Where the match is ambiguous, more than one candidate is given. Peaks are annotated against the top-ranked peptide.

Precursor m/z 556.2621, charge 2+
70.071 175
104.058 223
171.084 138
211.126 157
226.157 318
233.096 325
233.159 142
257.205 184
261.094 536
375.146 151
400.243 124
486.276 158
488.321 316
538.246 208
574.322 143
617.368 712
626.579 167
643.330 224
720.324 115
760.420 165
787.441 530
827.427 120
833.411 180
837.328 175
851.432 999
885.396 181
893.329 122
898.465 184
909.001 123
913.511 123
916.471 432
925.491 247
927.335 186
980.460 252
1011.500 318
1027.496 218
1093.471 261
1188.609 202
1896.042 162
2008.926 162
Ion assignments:
  488.32 y4+
  617.37 y5+
  851.43 y7+
  980.46 y8+
  261.09 b2+
  833.41 y7-H2O+
  916.47 y8-CH4SO+
  233.10 a2+
Plausible peptides:
#1 MESM[Oxidation]ESLRL | almost certain, 99%
Mods: oxidation on M4 | Calculated monoisotopic mass: 1110.5049 Da | Error: +4.2 ppm | Cleavages seen: 4 of 8 | Protein match: Phospholipase D1 (PLD1, Q13393) | Taxon: Homo sapiens | Residues the ladder does not order: S3-M4, S6-L9

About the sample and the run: The sample material stems from Homo sapiens. Conditions of this sample: strain: LCL 721.220; material: B-lymphoblast cell line; genotype: HLA-B*44:05 W147A mutant with tapasin; extract: MHC class I immunoaffinity purified peptides, acid eluted; fraction: 1. Enzyme field: none; sample not digested. Source instrument: TripleTOF 5600.